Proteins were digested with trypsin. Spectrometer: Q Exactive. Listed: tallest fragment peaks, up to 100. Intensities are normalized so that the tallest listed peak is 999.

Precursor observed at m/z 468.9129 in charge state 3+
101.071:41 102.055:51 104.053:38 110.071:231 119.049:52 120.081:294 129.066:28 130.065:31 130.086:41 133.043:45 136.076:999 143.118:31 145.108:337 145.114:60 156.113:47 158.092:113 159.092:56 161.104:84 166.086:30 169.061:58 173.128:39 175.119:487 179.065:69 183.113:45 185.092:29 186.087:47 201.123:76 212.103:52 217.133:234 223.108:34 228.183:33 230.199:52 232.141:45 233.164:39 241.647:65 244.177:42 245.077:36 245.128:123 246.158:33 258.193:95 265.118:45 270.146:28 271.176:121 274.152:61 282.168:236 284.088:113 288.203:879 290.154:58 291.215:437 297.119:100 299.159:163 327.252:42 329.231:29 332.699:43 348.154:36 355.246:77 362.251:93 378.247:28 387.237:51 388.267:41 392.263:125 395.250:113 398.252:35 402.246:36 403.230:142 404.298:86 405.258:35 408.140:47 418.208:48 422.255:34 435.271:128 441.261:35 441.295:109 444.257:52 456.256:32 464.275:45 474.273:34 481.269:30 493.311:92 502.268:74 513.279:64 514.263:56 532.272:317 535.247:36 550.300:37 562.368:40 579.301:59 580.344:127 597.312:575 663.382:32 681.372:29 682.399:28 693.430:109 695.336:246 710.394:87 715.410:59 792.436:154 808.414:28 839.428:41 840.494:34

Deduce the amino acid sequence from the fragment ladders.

Precursor (3+) at m/z 468.9129: neutral mass 1403.717 Da.

y-ion ladder, read starting at the C-terminus, from H2O plus a proton (19.018):
y1 175.119: +156.101 = R
y2 288.203: +113.084 = L/I
y3 403.230: +115.027 = D
y4 532.272: +129.042 = E
y5 695.336: +163.064 = Y
y6 808.414: +113.078 = L/I
Spacing between the final y ion and MH+: 596.31 = an unassigned stretch

b ions, from the N-terminus, starting at a proton (1.007):
b1 282.168: +281.161 = H with the terminal +144.10
b2 395.250: +113.082 = L/I
b4 597.312: +202.062 = possibly A + M, or D + S (order not shown)
b5 710.394: +113.082 = L/I

Combined: (itraq4)-HL<gap 202.062>LYEDLR. These steps give only the mass of each gap. I and L are not distinguished.

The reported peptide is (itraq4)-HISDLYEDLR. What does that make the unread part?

Gap 202.062 -> SD (202.059)
Peptide mass: 1403.717 Da (calculated).

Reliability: high, 99%
Labelled peaks:
| m/z | ion |
|---|---|
| 175.119 | y1 |
| 288.203 | y2 |
| 403.230 | y3 |
| 532.272 | y4 |
| 695.336 | y5 |
| 808.414 | y6 |
| 282.168 | b1 |
| 395.250 | b2 |
| 241.647 | b3²⁺ |
| 597.312 | b4 |
| 299.159 | b4²⁺ |
| 710.394 | b5 |
| 158.092 | y1-NH3 |
| 271.176 | y2-NH3 |
| 514.263 | y4-H2O |
| 464.275 | b3-H2O |
| 579.301 | b4-H2O |
| 290.154 | b4-H2O²⁺ |
| 682.399 | a5 |
| 173.128 | internal IS-CO |
| 183.113 | internal IS-H2O |
| 201.123 | internal IS |
| 245.077 | internal ED |
| 408.140 | internal YED |
| 102.055 | imm E |
| 110.071 | imm H |
| 136.076 | imm Y |
| 145.108 | tag ion |